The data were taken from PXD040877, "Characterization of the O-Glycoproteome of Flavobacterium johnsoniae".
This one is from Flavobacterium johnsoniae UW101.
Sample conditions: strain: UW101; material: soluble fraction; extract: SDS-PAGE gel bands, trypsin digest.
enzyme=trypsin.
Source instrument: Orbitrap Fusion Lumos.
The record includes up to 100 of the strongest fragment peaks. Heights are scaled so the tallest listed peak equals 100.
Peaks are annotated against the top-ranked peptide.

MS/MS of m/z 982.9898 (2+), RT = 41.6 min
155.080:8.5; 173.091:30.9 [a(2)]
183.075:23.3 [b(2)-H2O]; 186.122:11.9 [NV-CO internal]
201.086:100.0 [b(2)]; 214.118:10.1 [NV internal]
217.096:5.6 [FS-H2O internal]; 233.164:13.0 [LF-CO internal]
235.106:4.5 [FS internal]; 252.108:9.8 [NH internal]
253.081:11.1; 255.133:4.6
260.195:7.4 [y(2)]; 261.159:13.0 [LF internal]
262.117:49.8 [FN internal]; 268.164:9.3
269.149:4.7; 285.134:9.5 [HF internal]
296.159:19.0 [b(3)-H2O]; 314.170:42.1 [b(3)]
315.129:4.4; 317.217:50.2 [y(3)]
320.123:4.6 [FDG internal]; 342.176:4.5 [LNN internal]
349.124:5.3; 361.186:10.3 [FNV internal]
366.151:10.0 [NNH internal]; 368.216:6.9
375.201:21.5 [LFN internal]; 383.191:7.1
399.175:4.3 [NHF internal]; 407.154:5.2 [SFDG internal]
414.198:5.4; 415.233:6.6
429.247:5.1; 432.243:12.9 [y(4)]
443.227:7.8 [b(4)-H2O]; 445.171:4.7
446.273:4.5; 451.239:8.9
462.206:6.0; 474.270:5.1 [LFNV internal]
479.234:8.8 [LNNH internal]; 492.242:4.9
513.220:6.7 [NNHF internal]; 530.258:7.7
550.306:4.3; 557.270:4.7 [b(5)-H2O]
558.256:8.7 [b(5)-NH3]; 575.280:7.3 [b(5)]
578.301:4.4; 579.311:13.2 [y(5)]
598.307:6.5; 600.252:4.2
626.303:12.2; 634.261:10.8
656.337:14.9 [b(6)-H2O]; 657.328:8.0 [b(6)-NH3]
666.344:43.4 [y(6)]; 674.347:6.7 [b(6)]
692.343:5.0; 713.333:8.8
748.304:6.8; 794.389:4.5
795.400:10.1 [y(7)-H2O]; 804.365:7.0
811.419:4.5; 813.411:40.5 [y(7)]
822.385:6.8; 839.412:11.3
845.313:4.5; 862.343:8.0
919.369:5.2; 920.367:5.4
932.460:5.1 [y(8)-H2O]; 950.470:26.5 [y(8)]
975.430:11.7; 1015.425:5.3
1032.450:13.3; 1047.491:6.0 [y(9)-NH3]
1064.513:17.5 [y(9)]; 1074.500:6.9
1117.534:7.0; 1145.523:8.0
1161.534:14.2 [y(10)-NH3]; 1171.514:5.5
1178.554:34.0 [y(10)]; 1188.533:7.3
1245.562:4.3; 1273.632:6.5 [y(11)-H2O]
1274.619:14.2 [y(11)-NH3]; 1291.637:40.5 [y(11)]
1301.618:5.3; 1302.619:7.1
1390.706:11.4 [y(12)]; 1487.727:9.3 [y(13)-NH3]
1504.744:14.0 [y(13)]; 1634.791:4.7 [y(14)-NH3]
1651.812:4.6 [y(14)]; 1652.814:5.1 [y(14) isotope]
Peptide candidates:
1. EALFNVLNNHFSFDGLK | 99%
Mods: none
Chemical formula: C91H133N23O26
Monoisotopic mass: 1963.9792 Da
Precursor error: -7.2 ppm
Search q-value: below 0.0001
Source protein: 16S rRNA (Guanine(966)-N(2))-methyltransferase RsmD (Fjoh_4517, A5FBA7)
Residues: 30-46
Species: Flavobacterium johnsoniae